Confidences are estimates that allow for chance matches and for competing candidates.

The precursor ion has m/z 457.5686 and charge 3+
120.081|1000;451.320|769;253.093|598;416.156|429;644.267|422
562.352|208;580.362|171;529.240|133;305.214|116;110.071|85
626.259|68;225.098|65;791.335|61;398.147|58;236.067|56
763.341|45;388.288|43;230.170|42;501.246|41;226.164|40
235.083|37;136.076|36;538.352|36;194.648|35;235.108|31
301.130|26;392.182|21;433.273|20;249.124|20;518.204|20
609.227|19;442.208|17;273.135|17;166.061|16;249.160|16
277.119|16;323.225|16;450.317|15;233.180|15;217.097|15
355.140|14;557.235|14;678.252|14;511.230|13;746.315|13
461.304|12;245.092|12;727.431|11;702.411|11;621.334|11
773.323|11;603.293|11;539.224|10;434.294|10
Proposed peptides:
1. DHYLDFEK[TMTpro]: high
Modified residues: a TMTpro tag on K8
Chemical formula: C57[13C]7H92N12[15N]2O19
Error: +0.1 ppm
Bond coverage: 6 of 7
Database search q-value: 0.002
Species: Rattus norvegicus
Measured neutral mass: 1369.684 Da
Order not fixed by the main ion series: D1-H2
Matched peaks: {"451.320": "y1", "226.164": "y1^2", "580.362": "y2", "727.431": "y3", "253.093": "b2", "416.156": "b3", "529.240": "b4", "644.267": "b5", "791.335": "b6", "434.294": "y1-NH3", "562.352": "y2-H2O", "235.083": "b2-H2O", "398.147": "b3-H2O", "511.230": "b4-H2O", "626.259": "b5-H2O", "773.323": "b6-H2O", "225.098": "a2", "501.246": "a4", "763.341": "a6", "249.124": "internal FE-CO", "273.135": "internal HY-CO", "277.119": "internal FE", "301.130": "internal HY", "392.182": "internal YLD", "110.071": "immonium H", "120.081": "immonium F", "136.076": "immonium Y", "305.214": "whole tag"}

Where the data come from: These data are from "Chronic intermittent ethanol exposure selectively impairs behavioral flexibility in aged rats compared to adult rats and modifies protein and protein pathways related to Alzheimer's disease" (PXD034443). The specimen is from Rattus norvegicus. Proteolysis was carried out with trypsin. The peptides were measured on Q Exactive HF.